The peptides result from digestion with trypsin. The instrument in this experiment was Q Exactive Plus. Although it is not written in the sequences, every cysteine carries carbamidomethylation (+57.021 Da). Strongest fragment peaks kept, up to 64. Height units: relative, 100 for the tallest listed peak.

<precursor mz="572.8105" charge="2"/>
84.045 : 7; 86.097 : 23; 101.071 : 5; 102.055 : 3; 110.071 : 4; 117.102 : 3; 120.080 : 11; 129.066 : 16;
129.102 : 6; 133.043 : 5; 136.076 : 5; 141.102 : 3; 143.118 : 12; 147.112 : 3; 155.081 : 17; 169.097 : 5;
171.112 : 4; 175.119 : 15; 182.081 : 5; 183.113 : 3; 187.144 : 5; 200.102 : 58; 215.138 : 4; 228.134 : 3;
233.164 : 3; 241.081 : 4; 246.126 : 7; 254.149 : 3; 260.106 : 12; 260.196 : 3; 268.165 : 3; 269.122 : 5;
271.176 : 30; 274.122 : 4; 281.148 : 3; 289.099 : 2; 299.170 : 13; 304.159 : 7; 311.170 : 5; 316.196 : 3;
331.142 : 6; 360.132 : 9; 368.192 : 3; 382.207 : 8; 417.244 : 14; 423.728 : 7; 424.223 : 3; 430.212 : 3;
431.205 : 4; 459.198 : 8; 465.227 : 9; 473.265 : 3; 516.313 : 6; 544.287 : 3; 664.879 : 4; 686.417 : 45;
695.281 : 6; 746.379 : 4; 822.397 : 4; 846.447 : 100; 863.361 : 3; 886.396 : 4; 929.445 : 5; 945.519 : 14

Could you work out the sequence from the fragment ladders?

Precursor record: m/z 572.8105 | charge 2+ | neutral mass 1143.606 Da.

The y-ion series, read from the C-terminus, with a start of 19.018 (water plus a proton):
y1 175.119: +156.101 = R
y2 304.159: +129.040 = E
y3 417.244: +113.085 = L/I
y4 516.313: +99.069 = V
y6 686.417: +170.104 = maybe A + V, or G + L/I; order not shown
y7 846.447: +160.030 = C(+57.02)
y8 945.519: +99.072 = V
How far from the last y ion to MH+? 199.09 = maybe A + Q; order not shown

Start at 1.007 (a proton) and follow the b series from the N-terminus:
b(n) 129.066: +128.059 = maybe Q, or A + G; order not shown
b(n) 200.102: +71.036 = A
b(n) 299.170: +99.068 = V
b(n) 459.198: +160.028 = C(+57.02)

From these steps alone: <128.059>AVC<170.104>VLER. Read L as L or I.

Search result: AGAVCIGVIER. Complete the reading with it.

128.059: AG, 128.059 by calculation
170.104: IG, 170.106 by calculation
Peptide mass: 1143.607 Da (calculated).

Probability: 0.99
Ion assignments: 84.05 -> imm(E-H2O), 86.10 -> imm(L/I), 101.07 -> a2, 102.06 -> imm(E), 129.07 -> b2, 133.04 -> imm(C(cam)), 143.12 -> AV-CO internal, 171.11 -> AV internal, 175.12 -> y1, 200.10 -> b3, 228.13 -> GAV internal, 246.13 -> CI-CO internal, 260.11 -> VC internal, 271.18 -> a4, 274.12 -> CI internal, 299.17 -> b4, 304.16 -> y2, 331.14 -> AVC internal, 417.24 -> y3, 423.73 -> y7++, 430.21 -> VCIG internal, 431.21 -> a5, 459.20 -> b5, 473.27 -> y8++, 516.31 -> y4, 686.42 -> y6, 846.45 -> y7, 945.52 -> y8